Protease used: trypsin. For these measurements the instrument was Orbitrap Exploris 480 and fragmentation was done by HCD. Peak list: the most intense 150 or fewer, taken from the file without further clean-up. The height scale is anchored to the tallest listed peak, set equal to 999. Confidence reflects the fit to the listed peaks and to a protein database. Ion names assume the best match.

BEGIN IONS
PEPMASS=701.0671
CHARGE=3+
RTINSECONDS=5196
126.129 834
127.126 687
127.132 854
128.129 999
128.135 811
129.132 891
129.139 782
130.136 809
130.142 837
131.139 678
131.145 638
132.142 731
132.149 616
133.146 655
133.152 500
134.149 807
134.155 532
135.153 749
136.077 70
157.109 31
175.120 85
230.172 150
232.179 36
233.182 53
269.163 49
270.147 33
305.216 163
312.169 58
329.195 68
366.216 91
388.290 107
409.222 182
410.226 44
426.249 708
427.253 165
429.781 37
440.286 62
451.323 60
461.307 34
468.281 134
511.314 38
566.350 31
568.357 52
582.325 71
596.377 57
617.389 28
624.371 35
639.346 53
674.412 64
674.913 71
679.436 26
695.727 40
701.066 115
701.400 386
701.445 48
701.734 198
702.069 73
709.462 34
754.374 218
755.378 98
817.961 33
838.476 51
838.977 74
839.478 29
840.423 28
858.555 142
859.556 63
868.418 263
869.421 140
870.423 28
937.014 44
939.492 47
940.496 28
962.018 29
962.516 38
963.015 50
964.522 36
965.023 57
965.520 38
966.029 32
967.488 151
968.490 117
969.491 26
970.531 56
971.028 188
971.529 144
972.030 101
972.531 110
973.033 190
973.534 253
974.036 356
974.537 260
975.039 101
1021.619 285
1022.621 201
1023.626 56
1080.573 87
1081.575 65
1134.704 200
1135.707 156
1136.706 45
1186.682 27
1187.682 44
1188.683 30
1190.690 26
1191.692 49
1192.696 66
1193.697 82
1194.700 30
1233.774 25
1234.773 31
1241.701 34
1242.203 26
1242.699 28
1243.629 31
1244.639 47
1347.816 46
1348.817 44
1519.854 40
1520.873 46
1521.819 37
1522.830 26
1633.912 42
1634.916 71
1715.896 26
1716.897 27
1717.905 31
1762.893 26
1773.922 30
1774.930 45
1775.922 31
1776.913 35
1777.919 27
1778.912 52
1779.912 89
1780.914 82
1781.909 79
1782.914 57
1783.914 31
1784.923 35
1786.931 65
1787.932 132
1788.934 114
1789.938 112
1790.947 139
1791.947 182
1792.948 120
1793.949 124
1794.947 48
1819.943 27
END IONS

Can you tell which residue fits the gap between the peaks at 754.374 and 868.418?
Gap: 114.044 | Match: asparagine (N) | Residue mass: 114.043

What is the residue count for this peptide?
13 residues long.

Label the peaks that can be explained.
reporter ion = 128.13, reporter ion = 129.13, reporter ion = 127.13, reporter ion = 130.14, reporter ion = 126.13, reporter ion = 128.14, reporter ion = 130.14, reporter ion = 134.15, reporter ion = 129.14, reporter ion = 135.15, reporter ion = 132.14, y4 = 426.25, reporter ion = 127.13, reporter ion = 131.14, reporter ion = 133.15, reporter ion = 131.15, reporter ion = 132.15, reporter ion = 134.16, reporter ion = 133.15, y6 = 1021.62, b5 = 868.42, b4 = 754.37, y6 isotope = 1022.62, y7 = 1134.70, y4-NH3 = 409.22, y4 isotope = 427.25, intact tag = 305.22, y7 isotope = 1135.71, b6 = 967.49, y5 = 858.56, b5 isotope = 869.42, b1 = 468.28, b6 isotope = 968.49, parent(3+) = 701.07, b4 isotope = 755.38, b7 = 1080.57, y1 = 175.12, b9(2+) isotope = 838.98, y9(2+) isotope = 674.91, y12 isotope = 1634.92, b2 = 582.33, imm. Y = 136.08, y3 = 329.20, b7 isotope = 1081.58, y9(2+) = 674.41, y5 isotope = 859.56, a1 = 440.29, y3-NH3 = 312.17, YK[+304.2071] internal = 596.38, y6 2nd isotope = 1023.63, b3 = 639.35, b9(2+) = 838.48, a6 = 939.49, b8 isotope = 1244.64, y9 = 1347.82, y7 2nd isotope = 1136.71, y4-NH3 isotope = 410.23, y9 isotope = 1348.82, y12 = 1633.91, y11 = 1519.85, y6(2+) = 511.31, y5(2+) = 429.78, IYK[+304.2071] internal = 709.46, y8 isotope = 1234.77, b8 = 1243.63, y1-H2O = 157.11, b9(2+) 2nd isotope = 839.48, b5 2nd isotope = 870.42, y8(2+) = 617.39, a6 isotope = 940.50, a5 = 840.42, b6 2nd isotope = 969.49, y8 = 1233.77

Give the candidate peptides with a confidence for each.
[+304.2071]-YNGDNVIYK[+304.2071]PPGR
Probability: 0.99

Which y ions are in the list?
y1, y3, y4, y5, y6, y7, y8, y9, y11 and y12.

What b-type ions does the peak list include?
b1, b2, b3, b4, b5, b6, b7, b8 and b9.